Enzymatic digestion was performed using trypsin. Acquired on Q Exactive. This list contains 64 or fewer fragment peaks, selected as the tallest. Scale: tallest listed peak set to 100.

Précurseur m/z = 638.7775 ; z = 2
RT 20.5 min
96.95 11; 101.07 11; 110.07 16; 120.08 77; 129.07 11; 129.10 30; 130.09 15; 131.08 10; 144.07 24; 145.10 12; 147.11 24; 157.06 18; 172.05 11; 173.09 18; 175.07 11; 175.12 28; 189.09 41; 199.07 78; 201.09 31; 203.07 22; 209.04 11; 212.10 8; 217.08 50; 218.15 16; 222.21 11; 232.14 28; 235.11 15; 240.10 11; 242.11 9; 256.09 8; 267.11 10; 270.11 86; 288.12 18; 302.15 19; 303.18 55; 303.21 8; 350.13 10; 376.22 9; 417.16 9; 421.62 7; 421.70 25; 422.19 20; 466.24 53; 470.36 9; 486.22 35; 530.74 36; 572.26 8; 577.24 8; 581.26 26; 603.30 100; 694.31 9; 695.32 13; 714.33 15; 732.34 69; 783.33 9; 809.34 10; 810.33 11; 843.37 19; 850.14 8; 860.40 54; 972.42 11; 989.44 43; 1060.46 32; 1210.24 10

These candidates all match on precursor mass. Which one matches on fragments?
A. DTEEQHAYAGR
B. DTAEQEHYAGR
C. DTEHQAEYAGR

Option B, DTAEQEHYAGR. Ion matches (b and y): 8 for A, 14 for B and 8 for C.

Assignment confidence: 99%
Labelled peaks: {"y1+ +R": 175.12, "y2+ +G": 232.14, "y3+ +A": 303.18, "y4+ +Y": 466.24, "y5+ +H": 603.30, "y5++": 302.15, "y6+ +E": 732.34, "y7+ +Q": 860.40, "y8+ +E": 989.44, "y9++ +A": 530.74, "y10++ +T": 581.26, "b2+ +DT": 217.08, "b3+ +A": 288.12, "b4+ +E": 417.16, "y6-H2O+": 714.33, "y7-NH3+": 843.37, "y7-H2O++": 421.70, "y7-NH3++": 422.19, "y8-NH3+": 972.42, "y8-H2O++": 486.22, "y10-H2O++": 572.26, "b2-H2O+": 199.07, "b3-H2O+": 270.11, "a2+": 189.09, "int(AG)": 129.07, "int(TA-CO)": 145.10, "int(TA)": 173.09, "int(AE)": 201.09, "int(YA)": 235.11, "int(EH)": 267.11, "Imm-Q": 101.07, "Imm-H": 110.07}